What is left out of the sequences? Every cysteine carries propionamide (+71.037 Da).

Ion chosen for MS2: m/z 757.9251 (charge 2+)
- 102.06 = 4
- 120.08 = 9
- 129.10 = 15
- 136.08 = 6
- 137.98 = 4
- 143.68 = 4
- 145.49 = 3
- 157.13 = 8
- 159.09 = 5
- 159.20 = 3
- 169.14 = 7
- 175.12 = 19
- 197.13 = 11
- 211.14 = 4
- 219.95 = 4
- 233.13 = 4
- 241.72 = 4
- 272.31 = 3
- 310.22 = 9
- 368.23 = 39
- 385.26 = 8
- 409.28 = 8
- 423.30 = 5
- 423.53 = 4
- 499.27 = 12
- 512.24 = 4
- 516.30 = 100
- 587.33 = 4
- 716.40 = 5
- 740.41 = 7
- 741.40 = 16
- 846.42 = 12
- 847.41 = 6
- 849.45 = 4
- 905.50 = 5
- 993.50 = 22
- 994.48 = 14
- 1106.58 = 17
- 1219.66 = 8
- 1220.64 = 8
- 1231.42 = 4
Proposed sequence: VPVLLFSGGEPLMR [99%]
Modified residues: none; Elemental formula: C70H115N17O18S; Calculated mass: 1513.8327 Da; Observed mass: 1513.836 Da; Order not shown by the fragments: V1-P2, S7-E10, P11-M13
Ion assignments: y1 at 175.12, y4 at 516.30, y8 at 846.42, y9 at 993.50, y10 at 1106.58, y11 at 1219.66, b2 at 197.13, b4 at 409.28, y4-NH3 at 499.27, a2 at 169.14, int PL at 211.14, int PVL at 310.22, int PVLL at 423.30, Imm-F at 120.08

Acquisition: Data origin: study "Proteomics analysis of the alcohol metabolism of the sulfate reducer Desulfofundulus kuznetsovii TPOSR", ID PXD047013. Sample source (organism): Desulfofundulus sp. TPOSR. Recorded for this sample: strain: TPOSR (DSM 110707); genome: GCF_011393055.1; material: cells; treatment: lactate (20 mM) as electron donor; time: mid-exponential phase. Enzymatic digestion was performed using trypsin. Instrument and fragmentation method: Orbitrap Exploris 480, HCD.